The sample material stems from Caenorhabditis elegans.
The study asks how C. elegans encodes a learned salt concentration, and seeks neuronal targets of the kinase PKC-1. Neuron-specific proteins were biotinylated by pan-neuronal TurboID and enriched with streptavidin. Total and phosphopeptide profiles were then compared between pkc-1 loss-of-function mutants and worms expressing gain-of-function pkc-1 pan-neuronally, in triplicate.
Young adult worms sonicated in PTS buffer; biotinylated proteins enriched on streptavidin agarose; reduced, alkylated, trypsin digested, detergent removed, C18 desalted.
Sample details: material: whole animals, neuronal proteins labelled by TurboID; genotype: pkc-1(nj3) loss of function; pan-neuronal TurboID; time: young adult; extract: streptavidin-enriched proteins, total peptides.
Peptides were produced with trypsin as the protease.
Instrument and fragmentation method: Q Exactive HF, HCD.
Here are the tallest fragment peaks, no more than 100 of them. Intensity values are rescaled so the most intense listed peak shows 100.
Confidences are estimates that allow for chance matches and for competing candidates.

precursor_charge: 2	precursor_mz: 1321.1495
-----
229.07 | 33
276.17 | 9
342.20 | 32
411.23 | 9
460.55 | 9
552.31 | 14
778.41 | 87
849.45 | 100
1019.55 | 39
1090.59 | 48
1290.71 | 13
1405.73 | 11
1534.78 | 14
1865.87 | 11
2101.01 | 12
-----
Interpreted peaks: 276.17 is y2+, 342.20 is b3+, 411.23 is IAPE internal, 552.31 is y4+, 778.41 is y6+, 849.45 is y7+, 1019.55 is y9+, 1090.59 is y10+, 1290.71 is y12+, 1405.73 is y13+, 1534.78 is y14+, 1865.87 is y17+
Interpretation: IIDLSSFDSEEDTVAGIAPEYITR
Confidence: probable
Molecular formula: C116H181N27O43
Calculated mass: 2640.2807 Da
Mass error: +1.4 ppm
Bond coverage: 11 of 23
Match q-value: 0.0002
Measured neutral mass: 2640.284 Da
Order not fixed by the main ion series: I1-D3, L4-F7, D8-E10, T13-V14, G16-I17, P19-E20, Y21-I22, T23-R24